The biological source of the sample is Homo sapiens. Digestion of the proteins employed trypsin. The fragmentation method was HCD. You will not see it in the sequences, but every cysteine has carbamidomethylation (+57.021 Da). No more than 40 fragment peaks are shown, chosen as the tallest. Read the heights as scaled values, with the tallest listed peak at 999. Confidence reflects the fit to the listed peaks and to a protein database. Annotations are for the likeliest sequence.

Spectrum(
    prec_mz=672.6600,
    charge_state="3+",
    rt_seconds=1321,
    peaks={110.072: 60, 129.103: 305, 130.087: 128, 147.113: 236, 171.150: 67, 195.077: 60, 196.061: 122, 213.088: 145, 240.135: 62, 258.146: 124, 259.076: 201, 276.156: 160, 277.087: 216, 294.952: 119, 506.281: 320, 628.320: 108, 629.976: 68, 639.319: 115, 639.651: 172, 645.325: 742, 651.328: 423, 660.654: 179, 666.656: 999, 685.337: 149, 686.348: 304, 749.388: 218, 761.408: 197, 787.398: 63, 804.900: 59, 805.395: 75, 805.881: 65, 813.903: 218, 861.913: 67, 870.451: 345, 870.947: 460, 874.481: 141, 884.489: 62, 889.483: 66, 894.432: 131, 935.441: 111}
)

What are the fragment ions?
y1: 147.113
y2: 276.156
y6: 761.408
y7: 874.481
y8^2: 506.281
y11^2: 685.337
y12^2: 749.388
y13^2: 813.903
y14^2: 870.451
b2: 277.087
b15^2: 935.441
y1-18: 129.103
y1-17: 130.087
y2-18: 258.146
y13-18^2: 804.900
y13-17^2: 805.395
b2-64: 213.088
b2-18: 259.076
b14-18^2: 861.913
precursor-64^3: 651.328
precursor-18^3: 666.656
immonium H: 110.072
y14^2 isotope: 870.947

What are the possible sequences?
EM(ox)IEKDQDHLDKEIEK 0.99

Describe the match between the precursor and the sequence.
The computed m/z is 672.6579; the error is therefore +3.2 ppm.

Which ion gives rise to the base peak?
m/z 666.656 is precursor-18^3: the whole peptide after loss of water.